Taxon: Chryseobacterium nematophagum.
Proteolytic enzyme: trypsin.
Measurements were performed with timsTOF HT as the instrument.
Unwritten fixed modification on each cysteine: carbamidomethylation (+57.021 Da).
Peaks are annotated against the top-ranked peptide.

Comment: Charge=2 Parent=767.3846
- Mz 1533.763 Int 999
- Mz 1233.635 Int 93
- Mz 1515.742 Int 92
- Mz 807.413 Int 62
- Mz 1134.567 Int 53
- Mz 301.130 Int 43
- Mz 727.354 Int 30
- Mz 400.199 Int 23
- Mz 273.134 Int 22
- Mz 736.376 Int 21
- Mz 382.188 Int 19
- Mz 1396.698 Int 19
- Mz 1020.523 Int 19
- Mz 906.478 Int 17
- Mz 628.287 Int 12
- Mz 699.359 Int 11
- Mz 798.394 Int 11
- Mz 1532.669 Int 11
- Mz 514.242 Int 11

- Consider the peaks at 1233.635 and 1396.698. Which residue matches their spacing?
  Taking the difference yields 163.063, in agreement with tyrosine (Y), residue mass 163.063.

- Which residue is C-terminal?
  R (arginine).

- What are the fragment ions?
  736.376  y6
807.413  y7
906.478  y8
1020.523  y9
1134.567  y10
1233.635  y11
1396.698  y12
301.130  b2
400.199  b3
514.242  b4
628.287  b5
727.354  b6
798.394  b7
382.188  b3-H2O
273.134  a2
699.359  a6
1533.763  precursor

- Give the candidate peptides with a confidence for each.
  HYVNNVAYQNGVR 99%

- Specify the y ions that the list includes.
  y6, y7, y8, y9, y10, y11 and y12.

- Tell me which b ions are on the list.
  b2, b3, b4, b5, b6 and b7.

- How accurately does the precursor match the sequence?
  The m/z should be 767.3815 in theory, so the error is +4.1 ppm.

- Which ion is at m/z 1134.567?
  mz=1134.567; ion=y10; description=the last 10 residues (NNVAYQNGVR), charge 1+